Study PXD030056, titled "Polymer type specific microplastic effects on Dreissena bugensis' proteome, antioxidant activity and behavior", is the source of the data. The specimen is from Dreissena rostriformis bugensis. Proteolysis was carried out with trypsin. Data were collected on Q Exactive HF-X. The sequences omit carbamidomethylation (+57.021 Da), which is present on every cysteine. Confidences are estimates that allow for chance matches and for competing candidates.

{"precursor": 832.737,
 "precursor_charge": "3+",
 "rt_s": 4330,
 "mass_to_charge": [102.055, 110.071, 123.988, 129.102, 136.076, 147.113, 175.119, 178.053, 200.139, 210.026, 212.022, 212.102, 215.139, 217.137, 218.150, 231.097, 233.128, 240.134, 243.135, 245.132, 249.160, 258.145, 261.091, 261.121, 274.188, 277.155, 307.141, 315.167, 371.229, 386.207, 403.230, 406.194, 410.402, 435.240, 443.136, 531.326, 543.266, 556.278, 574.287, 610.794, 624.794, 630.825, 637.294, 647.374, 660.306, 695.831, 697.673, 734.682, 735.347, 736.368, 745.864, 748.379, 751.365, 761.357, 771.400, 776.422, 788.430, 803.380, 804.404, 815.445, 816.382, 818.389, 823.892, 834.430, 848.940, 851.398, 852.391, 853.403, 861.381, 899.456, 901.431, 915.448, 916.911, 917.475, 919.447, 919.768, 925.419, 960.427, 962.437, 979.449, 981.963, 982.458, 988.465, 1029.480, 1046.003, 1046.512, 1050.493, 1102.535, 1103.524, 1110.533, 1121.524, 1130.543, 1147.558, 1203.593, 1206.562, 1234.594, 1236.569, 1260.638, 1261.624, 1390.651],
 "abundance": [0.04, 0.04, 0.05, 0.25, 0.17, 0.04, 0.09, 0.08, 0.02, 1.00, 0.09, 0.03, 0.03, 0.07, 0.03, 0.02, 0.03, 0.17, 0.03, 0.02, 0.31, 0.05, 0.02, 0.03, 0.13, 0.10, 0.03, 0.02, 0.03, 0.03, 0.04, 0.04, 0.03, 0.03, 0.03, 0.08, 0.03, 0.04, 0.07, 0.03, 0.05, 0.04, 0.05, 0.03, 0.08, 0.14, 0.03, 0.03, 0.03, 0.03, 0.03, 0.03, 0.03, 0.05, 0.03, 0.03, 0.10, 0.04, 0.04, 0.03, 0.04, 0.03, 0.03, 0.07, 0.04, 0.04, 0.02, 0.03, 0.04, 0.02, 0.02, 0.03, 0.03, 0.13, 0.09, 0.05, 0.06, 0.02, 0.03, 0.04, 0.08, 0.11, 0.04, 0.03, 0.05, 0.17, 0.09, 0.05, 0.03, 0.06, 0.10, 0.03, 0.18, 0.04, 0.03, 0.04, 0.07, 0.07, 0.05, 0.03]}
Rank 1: RNAFM(+15.99)VLPSDSWWNELQTSAK
Conf.: probable, 90%
Formula: C111H166N30O34S
Backbone bonds with an ion: 10 of 20
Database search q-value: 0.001
Protein: Uncharacterized protein (DPMN_043212, A0A9D4D285)
Protein positions: 232-252
Residues whose order the peaks leave open: R1-F4, M5-V6, L7-D10, W12-N14, T18-S19
Peak identities:
102.06 → imm E
129.10 → y1-H2O
147.11 → y1
200.14 → y2-H2O
218.15 → y2
245.13 → b4^2+
574.29 → b10^2+
647.37 → y6
735.35 → b6
776.42 → y7
816.38 → y14-NH3^2+
852.39 → b14-NH3^2+
916.91 → b15-NH3^2+
925.42 → b15^2+
981.96 → b16^2+
982.46 → b16^2+ iso1
1046.00 → b17^2+
1130.54 → b10-NH3
1147.56 → b10
1234.59 → b11